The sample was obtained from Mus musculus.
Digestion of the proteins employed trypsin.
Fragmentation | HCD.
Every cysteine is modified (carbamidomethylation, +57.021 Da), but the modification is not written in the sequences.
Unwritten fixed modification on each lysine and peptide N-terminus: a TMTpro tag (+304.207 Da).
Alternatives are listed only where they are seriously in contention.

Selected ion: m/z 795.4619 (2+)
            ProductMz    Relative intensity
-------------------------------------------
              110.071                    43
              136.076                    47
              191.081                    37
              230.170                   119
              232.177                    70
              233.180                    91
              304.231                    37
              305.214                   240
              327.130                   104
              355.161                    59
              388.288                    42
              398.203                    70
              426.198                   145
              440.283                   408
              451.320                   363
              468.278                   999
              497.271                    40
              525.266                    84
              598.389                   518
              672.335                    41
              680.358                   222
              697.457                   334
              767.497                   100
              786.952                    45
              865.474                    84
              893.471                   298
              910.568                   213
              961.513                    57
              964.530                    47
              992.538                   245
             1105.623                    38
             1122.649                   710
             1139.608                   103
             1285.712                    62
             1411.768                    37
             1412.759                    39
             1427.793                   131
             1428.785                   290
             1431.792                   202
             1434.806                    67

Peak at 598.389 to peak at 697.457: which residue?
That is a gap of 99.068, so it matches valine (V) (residue mass 99.068).

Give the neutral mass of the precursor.
1588.909 Da. Working: subtract the proton mass 1.00728 from the m/z, then multiply by 2.

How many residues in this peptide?
8 residues.

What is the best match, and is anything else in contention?
1. YPDNVVFK | 98%

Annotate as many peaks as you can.
136.076 (imm Y) | 305.214 (intact tag) | 327.130 (internal-PDN) | 426.198 (internal-PDNV) | 440.283 (a1+) | 451.320 (y1+) | 468.278 (b1+) | 525.266 (internal-PDNVV) | 598.389 (y2+) | 672.335 (internal-PDNVVF) | 680.358 (b3+) | 697.457 (y3+) | 786.952 (prec-NH3++) | 865.474 (a5+) | 893.471 (b5+) | 910.568 (y5+) | 992.538 (b6+) | 1105.623 (y7-NH3+) | 1122.649 (y7+) | 1139.608 (b7+)

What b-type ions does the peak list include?
b1, b3, b5, b6 and b7.